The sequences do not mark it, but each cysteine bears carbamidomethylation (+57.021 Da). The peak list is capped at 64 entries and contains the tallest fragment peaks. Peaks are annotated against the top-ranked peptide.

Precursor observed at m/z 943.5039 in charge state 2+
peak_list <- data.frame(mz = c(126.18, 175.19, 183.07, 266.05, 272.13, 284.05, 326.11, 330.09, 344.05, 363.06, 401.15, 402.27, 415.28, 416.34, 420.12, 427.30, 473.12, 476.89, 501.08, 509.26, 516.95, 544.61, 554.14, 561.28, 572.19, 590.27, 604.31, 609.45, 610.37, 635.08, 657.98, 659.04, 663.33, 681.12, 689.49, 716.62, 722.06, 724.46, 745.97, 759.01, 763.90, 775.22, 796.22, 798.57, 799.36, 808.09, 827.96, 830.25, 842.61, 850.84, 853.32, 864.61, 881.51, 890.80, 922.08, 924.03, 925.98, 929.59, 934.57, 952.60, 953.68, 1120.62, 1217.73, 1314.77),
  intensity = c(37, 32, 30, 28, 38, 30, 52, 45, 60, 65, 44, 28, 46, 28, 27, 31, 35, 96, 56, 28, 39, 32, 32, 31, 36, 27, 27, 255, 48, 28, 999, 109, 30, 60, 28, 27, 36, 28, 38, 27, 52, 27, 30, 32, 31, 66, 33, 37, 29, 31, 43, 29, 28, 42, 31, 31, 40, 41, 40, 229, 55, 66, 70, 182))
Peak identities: [(175.19, "y1"), (415.28, "a4"), (416.34, "y3"), (476.89, "y9++"), (609.45, "y12++"), (657.98, "y13++"), (798.57, "y7"), (952.60, "y9"), (953.68, "y9 iso1"), (1120.62, "y11"), (1217.73, "y12"), (1314.77, "y13")]
Peptide: LTEVEPPPAPGPGEVQIR - 99%
Formula: C84H136N22O27
Calculated mass: 1884.9945 Da
Precursor error: -0.7 ppm
Share of listed intensity explained: 51%

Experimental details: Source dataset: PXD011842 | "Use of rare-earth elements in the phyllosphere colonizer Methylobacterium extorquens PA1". This one is from Methylorubrum extorquens PA1. The sample: strain: PA1; material: bacterial cells. Cleaved with trypsin. The fragmentation method was HCD, and the measurements were made on Orbitrap Fusion. Expect fragment mass errors of up to 0.5 m/z.